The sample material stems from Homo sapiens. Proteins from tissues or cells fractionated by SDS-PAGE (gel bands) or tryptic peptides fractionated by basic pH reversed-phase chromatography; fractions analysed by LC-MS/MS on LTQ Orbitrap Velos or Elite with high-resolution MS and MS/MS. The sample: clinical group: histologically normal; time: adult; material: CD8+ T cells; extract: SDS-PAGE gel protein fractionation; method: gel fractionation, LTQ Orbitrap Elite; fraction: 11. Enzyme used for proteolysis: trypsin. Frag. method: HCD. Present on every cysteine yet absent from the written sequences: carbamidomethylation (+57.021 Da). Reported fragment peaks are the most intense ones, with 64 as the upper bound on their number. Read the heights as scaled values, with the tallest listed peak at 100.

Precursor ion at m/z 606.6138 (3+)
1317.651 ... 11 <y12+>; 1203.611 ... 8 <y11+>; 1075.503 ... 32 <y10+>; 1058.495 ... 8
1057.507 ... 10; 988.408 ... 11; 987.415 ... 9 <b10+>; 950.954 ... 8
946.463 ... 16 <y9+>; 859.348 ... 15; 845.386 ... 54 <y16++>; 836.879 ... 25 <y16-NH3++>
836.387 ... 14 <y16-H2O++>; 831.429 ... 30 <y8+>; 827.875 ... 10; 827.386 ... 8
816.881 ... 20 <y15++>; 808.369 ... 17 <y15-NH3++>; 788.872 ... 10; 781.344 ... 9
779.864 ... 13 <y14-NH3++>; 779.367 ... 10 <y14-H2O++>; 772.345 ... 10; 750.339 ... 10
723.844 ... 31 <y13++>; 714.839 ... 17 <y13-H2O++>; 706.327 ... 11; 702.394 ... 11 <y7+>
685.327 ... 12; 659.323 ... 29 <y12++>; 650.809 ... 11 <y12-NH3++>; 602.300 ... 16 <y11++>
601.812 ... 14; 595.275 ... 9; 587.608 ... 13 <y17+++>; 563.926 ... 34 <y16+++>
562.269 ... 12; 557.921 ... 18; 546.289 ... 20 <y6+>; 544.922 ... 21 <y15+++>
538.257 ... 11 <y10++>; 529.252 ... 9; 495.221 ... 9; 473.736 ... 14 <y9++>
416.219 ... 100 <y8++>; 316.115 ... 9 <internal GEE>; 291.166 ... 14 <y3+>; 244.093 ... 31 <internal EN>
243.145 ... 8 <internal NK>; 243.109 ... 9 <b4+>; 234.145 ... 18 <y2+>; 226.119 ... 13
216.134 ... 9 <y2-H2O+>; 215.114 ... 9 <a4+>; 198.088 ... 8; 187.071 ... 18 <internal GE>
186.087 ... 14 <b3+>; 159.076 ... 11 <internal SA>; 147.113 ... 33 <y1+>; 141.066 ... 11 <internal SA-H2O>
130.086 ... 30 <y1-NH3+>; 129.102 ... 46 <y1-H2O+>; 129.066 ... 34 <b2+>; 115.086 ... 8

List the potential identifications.
#1 GAGGEENKEN[Deamidated]ERPSAGSK	high